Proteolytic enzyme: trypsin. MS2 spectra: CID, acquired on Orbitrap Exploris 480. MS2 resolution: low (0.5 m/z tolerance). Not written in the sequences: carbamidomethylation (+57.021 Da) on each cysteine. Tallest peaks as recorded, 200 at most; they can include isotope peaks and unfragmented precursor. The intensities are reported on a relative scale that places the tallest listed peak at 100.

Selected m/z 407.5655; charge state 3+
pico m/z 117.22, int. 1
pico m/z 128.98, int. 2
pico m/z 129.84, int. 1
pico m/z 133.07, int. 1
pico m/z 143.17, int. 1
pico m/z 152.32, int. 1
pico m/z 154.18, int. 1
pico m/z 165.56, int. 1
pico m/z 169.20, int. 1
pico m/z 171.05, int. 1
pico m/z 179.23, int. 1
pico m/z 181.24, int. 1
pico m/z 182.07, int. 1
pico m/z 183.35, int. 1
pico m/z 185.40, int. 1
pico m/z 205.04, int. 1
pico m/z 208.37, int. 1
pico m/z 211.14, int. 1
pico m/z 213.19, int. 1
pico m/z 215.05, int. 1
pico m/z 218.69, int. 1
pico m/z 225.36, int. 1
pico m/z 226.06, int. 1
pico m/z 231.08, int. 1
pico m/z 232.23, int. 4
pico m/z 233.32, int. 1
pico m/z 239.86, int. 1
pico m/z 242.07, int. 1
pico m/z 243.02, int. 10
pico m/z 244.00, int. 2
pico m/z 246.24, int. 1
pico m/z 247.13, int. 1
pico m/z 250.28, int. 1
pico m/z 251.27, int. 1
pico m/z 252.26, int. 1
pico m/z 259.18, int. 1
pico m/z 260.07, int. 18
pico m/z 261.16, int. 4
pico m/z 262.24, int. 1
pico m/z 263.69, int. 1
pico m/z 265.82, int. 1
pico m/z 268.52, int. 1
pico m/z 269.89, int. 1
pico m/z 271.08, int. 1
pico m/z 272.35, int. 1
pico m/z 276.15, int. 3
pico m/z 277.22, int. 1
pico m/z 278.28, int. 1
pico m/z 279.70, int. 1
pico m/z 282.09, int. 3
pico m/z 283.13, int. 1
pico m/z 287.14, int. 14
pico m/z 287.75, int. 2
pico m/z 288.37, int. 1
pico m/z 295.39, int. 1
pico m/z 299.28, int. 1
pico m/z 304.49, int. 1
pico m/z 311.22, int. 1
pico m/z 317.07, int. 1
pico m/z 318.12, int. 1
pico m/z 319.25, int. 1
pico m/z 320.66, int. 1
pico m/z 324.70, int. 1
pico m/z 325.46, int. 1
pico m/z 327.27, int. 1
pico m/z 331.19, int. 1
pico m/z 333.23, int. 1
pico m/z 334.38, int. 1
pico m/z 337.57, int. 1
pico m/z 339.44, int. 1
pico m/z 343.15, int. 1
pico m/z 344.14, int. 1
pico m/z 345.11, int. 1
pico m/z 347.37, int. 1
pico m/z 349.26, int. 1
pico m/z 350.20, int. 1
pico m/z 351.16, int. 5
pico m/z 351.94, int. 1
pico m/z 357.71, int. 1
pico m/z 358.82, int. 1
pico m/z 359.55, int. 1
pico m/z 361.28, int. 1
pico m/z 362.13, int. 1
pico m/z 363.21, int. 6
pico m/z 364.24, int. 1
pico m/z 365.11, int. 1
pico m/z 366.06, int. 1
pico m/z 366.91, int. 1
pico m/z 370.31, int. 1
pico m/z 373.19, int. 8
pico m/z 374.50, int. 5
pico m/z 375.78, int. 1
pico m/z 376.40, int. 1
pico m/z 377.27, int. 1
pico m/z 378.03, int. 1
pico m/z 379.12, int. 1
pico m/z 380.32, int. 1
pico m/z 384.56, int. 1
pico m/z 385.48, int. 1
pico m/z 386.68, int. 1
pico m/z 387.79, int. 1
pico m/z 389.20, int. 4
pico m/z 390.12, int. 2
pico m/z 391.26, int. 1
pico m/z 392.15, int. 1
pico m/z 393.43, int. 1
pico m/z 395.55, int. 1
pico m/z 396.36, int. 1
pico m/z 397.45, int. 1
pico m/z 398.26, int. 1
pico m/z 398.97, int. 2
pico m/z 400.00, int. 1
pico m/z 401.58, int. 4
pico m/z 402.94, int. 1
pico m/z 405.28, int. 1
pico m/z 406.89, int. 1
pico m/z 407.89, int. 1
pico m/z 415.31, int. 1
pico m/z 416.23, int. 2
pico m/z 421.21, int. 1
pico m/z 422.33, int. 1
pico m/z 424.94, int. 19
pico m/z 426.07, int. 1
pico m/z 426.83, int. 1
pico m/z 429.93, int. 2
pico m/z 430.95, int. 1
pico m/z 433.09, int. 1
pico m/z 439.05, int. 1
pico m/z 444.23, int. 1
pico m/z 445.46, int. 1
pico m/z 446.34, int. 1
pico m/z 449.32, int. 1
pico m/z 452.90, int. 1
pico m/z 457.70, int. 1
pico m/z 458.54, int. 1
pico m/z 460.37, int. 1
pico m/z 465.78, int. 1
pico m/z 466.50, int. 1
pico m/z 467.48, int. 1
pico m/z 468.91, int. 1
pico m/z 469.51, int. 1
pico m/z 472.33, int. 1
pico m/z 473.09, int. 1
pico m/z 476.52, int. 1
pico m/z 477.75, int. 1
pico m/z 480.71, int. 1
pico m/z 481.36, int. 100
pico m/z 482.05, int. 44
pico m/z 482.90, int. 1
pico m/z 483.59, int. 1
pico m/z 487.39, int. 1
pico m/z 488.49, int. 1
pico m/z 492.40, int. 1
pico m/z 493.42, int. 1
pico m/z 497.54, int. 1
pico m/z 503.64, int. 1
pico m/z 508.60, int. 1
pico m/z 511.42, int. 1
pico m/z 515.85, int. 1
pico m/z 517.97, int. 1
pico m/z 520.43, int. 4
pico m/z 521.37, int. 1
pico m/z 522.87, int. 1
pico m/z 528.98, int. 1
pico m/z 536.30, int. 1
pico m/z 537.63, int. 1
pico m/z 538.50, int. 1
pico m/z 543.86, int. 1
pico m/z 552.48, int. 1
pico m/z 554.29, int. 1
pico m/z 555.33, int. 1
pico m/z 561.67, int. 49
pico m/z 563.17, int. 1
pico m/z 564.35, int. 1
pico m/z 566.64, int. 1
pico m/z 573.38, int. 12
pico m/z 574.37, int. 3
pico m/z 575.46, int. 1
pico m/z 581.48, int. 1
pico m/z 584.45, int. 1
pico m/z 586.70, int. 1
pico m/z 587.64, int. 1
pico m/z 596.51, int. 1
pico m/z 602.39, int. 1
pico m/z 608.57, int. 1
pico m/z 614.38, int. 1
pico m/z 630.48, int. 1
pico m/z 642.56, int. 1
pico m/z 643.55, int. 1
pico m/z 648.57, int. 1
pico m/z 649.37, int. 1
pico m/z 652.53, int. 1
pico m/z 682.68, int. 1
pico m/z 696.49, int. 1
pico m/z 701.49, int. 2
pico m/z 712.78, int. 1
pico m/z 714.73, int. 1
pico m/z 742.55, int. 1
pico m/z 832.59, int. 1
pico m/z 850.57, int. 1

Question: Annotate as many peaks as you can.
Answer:
363.21: y3 +TSR
573.38: y5 +PI
287.14: y5^2
351.16: y6^2 +K
424.94: y7^2 +F
481.36: y8^2 +L
561.67: y9^2 +C
260.07: b2 +VC
520.43: b4 +LF
232.23: a2
373.19: b3 or b6^2
401.58: prec-18^3
364.24: y3 13C
521.37: b4 13C
574.37: y5 13C

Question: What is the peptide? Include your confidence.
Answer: {"VCLFKPITSR": "very high, 99%"}

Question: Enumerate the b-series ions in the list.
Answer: b2 and b4.

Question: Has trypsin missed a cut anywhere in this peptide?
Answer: Missed cleavages: none.